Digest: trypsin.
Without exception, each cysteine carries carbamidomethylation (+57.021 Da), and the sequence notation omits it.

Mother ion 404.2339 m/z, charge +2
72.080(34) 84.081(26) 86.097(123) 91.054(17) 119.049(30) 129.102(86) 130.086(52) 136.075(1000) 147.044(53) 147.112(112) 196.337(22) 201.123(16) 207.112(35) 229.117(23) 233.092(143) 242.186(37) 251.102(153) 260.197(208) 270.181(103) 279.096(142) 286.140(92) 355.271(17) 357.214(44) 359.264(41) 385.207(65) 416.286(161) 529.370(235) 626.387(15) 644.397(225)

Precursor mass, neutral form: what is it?
806.453 Da, from (m/z − 1.00728) × 2.

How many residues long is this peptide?
7 amino acid residues.

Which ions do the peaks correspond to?
y1 +K = 147.11, y2 +I = 260.20, y3 +V = 359.26, b3 +GID = 286.14, y1-H2O = 129.10, y1-NH3 = 130.09, y2-H2O = 242.19, int ID-CO = 201.12, int ID = 229.12, int DY-CO = 251.10, int DY = 279.10, immonium V = 72.08, immonium K-NH3 = 84.08, immonium L/I = 86.10, immonium Y = 136.08

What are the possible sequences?
1. GIDYVIK, 0.95

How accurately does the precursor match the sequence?
The theoretical m/z is 404.2342, which gives an error of -0.7 ppm.

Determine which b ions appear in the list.
b3.

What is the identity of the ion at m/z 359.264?
m/z 359.264 represents y3, namely the last 3 residues (VIK), charge 1+.